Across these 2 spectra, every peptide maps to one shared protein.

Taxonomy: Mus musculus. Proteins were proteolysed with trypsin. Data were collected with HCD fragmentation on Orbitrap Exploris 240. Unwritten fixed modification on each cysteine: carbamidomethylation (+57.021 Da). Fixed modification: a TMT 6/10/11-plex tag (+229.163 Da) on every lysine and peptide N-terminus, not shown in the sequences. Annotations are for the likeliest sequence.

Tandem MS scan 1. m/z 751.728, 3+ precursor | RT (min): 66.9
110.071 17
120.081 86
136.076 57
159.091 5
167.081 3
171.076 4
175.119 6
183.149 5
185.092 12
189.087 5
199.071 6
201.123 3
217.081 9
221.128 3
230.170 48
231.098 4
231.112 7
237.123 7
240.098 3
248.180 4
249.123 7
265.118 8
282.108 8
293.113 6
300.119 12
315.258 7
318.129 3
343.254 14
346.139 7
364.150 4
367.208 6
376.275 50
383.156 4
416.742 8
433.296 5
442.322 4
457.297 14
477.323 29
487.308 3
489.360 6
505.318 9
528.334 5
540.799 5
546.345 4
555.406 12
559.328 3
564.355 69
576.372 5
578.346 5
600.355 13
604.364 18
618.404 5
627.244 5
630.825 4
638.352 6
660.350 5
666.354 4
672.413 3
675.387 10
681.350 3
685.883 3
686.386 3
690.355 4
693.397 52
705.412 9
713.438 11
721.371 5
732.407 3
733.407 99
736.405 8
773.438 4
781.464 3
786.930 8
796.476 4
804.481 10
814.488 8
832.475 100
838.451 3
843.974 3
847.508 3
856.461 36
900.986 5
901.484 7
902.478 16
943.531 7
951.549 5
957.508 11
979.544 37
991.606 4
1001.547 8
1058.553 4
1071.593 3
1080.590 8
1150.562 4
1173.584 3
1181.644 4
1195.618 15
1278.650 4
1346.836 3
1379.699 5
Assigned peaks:
ion	m/z
y1 +K	376.275
y2 +T	477.323
y3 +S	564.355
y4 +E	693.397
y5 +Y	856.461
y6 +T	957.508
y7 +T	1058.553
y8 +D	1173.584
b1 +I	343.254
b2 +N	457.297
b3 +F	604.364
b4 +E	733.407
b5 +V	832.475
b6 +F	979.544
b7 +T	1080.590
b8 +D	1195.618
y3-H2O	546.345
y4-H2O	675.387
y5-H2O	838.451
b9-H2O	1278.650
b10-H2O	1379.699
a1	315.258
a3	576.372
a4	705.412
a5	804.481
a6	951.549
internal ST-H2O	171.076
internal ST	189.087
internal TD-H2O	199.071
internal TD	217.081
internal FT-CO	221.128
internal FT-H2O	231.112
internal TY-CO	237.123
internal FT	249.123
internal TY	265.118
internal YE	293.113
internal TDT-H2O	300.119
internal TDT	318.129
internal FTD-H2O	346.139
internal FTD	364.150
Imm-F	120.081
Imm-Y	136.076
cleaved tag	230.170
Assignment: INFEVFTDTTYESTK
P(correct): 99%

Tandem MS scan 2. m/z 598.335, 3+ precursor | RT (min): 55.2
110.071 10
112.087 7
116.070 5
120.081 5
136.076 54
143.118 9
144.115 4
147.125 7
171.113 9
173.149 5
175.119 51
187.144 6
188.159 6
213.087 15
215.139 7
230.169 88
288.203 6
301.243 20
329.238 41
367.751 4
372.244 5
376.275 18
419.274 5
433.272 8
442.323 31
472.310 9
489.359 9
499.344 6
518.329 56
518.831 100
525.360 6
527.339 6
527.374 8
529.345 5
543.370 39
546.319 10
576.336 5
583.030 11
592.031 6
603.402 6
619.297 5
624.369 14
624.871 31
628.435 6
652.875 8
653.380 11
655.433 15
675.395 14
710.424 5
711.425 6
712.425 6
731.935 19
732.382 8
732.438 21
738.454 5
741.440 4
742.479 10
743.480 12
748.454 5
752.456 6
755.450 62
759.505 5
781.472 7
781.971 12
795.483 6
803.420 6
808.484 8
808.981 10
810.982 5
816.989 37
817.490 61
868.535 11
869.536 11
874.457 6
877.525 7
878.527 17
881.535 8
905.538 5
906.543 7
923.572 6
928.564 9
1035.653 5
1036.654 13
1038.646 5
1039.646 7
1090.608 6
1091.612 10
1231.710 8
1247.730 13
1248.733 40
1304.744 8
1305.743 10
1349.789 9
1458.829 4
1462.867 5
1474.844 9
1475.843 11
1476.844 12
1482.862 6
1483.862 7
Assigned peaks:
ion	m/z
y1 +R	175.119
y5	619.297
y6 +L	732.382
y7 +A	803.420
y8 +A	874.457
b1 +V	329.238
b3 +VV	527.374
b5 +AG	655.433
a1	301.243
Imm-R-NH3	112.087
Imm-Y	136.076
cleaved tag	230.169
Assignment: VVVAGYTAALNCAVR
P(correct): 99%
Looks chimeric with: VLTPDLYNKLR, charge 3, m/z 597.37; its peaks: y2 288.203, b2 442.323, b3 543.370, b5 755.450, y4 759.505, b6 868.535, y6 1035.653, y8 1247.730

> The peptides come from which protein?
Myosin-binding protein C, fast-type (Mybpc2, Q5XKE0).

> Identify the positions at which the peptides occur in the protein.
INFEVFTDTTYESTK (683-697), VVVAGYTAALNCAVR (1053-1067).

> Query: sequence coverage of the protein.
Coverage: 30 of 1136 residues, 3%.